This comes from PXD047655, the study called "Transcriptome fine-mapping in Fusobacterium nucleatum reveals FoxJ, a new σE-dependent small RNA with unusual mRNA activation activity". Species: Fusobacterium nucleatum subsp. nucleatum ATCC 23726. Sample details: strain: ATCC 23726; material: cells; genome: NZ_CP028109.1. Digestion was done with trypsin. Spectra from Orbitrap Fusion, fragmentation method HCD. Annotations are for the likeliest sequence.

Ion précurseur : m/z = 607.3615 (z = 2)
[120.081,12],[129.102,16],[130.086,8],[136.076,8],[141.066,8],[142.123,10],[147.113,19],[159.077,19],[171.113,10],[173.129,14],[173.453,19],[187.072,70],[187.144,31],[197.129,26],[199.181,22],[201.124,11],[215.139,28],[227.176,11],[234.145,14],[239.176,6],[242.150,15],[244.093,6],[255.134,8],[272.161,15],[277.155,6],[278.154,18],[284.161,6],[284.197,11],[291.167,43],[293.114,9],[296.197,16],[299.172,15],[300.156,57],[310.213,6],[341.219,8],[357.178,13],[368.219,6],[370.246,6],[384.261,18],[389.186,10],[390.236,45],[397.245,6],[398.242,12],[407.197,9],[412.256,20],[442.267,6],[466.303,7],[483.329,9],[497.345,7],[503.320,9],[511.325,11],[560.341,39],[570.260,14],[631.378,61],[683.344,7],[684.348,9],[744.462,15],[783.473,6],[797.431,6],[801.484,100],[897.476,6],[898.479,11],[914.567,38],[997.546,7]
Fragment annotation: {"129.102": "y1-H2O", "130.086": "y1-NH3", "147.113": "y1", "159.077": "a2", "171.113": "int. LG", "187.072": "b2", "199.181": "int. IL-CO", "227.176": "int. IL", "234.145": "y2", "242.150": "int. GIA", "272.161": "a3", "284.197": "int. ILG", "291.167": "y3", "299.172": "int. GIAG", "300.156": "b3", "341.219": "int. AGLV", "390.236": "y4", "503.320": "y5", "560.341": "y6", "631.378": "y7", "744.462": "y8", "783.473": "y9-H2O", "801.484": "y9", "914.567": "y10"}
Matches:
- GEILGIAGLVGSK (99%)
Mods: none
Calculated mass: 1212.7078 Da
Explained intensity: 60%
Protein match: Galactose/methyl galactoside import ATP-binding protein MglA (mglA, Q8REE1)
Protein positions: 283-295
Further peaks fit a co-eluting peptide: ITVTLIYEMK, charge 2, m/z 605.84; its peaks: b2 215.139, y2 278.154, y3 407.197, y4 570.260, y5 683.344, y7 897.476